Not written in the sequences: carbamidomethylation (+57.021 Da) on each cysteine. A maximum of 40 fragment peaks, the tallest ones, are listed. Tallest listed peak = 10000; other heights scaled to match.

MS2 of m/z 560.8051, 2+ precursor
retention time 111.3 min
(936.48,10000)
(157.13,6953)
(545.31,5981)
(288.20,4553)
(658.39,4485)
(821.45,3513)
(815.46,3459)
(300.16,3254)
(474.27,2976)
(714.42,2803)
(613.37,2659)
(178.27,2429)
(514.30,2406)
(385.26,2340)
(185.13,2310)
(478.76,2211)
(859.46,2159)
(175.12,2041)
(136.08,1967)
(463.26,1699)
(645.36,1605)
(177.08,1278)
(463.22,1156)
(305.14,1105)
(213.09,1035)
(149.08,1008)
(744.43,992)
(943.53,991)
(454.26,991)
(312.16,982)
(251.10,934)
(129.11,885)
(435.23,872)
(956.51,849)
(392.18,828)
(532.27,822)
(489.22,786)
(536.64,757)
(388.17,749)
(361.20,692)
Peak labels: 175.12: y1+ +R, 288.20: y2+ +L, 474.27: y4+ +GE, 545.31: y5+ +A, 658.39: y6+ +L, 821.45: y7+ +Y, 936.48: y8+ +D, 185.13: b2+ +AI, 300.16: b3+ +D, 463.22: b4+ +Y, 157.13: a2+, 435.23: a4+, 392.18: int. IDY, 136.08: imm Y
Match: AIDYLAGELR (99%)
PTMs: none
Molecular formula: C50H81N13O16
Precursor mass error: +2.9 ppm
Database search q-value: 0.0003
Protein match: Hypothetical conserved protein (RHE_PD00078, Q8KL07)
Protein positions: 96-105
Species: Rhizobium etli

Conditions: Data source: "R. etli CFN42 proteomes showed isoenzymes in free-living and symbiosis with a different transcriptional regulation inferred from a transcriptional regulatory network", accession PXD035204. The analysed material came from Rhizobium etli CFN 42. Recorded for this sample: strain: CFN42; material: bacteroids from root nodules; setting: symbiosis with Phaseolus vulgaris; time: 18 days post-inoculation. The protease here was trypsin. Instrument: LTQ; fragmentation: HCD.